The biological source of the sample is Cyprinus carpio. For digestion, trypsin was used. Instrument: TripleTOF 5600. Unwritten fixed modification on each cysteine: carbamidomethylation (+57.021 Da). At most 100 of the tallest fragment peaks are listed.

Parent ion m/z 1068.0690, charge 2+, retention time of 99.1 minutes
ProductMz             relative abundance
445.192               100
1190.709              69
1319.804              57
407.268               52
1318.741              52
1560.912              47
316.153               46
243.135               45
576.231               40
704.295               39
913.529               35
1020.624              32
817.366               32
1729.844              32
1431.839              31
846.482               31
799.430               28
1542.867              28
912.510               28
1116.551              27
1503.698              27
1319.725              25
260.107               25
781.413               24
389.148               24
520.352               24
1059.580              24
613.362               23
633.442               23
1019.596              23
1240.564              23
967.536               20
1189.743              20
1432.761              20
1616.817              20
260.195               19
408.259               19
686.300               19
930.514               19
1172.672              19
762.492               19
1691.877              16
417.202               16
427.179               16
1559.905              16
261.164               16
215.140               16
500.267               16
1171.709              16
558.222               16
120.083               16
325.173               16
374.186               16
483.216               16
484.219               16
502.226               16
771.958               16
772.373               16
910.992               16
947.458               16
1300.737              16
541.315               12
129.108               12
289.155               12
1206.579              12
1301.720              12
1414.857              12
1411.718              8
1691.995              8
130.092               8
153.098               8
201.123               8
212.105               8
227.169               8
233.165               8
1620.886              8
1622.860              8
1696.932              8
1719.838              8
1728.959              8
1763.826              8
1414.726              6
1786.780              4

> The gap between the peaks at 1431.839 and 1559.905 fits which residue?
The match is glutamine (Q): gap 128.066, residue mass 128.059.

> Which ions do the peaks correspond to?
b4 445.192 | y3 407.268 | y11 1318.741 | b3 316.153 | b5 576.231 | b6 704.295 | b7 817.366 | y12 1431.839 | y13-17 1542.867 | int(EMQ) 389.148 | y4 520.352 | y5 633.442 | y8 1019.596 | y2 260.195 | y10-17 1172.672 | b4-18 427.179 | y13 1559.905 | int(LKEE) 500.267 | y10-18 1171.709 | b5-18 558.222 | immonium F 120.083 | y13-17^2 771.958 | y11-18 1300.737 | y11-17 1301.720

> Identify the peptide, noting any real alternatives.
SDLEMQIEGLKEELIFLK - 98%